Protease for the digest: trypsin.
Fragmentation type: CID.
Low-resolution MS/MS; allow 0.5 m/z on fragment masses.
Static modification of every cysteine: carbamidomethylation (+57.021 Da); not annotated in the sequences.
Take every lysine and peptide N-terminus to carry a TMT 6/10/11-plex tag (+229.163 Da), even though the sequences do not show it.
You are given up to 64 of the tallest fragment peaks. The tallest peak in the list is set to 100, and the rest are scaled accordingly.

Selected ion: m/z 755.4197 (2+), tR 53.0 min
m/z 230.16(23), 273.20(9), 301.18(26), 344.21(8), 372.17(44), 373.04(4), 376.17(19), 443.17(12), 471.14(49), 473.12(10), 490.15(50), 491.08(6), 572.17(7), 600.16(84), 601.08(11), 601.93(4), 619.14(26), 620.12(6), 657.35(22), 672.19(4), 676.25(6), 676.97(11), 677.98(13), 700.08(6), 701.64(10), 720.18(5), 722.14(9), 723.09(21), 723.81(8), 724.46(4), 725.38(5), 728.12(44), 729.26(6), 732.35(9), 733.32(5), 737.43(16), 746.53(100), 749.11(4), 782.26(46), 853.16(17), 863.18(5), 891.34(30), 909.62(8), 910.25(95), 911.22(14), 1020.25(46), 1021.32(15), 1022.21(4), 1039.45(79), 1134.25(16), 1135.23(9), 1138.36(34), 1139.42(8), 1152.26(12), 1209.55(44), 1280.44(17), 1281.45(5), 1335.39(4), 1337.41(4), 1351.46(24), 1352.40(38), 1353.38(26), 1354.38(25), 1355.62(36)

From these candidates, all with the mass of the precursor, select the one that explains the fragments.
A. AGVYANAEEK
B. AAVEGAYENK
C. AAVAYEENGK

The answer is AAVEGAYENK, option B.

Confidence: 0.99
Annotated peaks:
273.20  a1
301.18  b1
344.21  a2
372.17  b2
373.04  b2 isotope
376.17  y1
443.17  a3
471.14  b3
473.12  y2-NH3
490.15  y2
491.08  y2 isotope
572.17  a4
600.16  b4
601.08  b4 isotope
619.14  y3
620.12  y3 isotope
657.35  b5
728.12  b6
729.26  b6 isotope
746.53  p-H2O++
782.26  y4
853.16  y5
863.18  a7
891.34  b7
910.25  y6
911.22  y6 isotope
1020.25  b8
1021.32  b8 isotope
1039.45  y7
1134.25  b9
1135.23  b9 isotope
1138.36  y8
1139.42  y8 isotope
1209.55  y9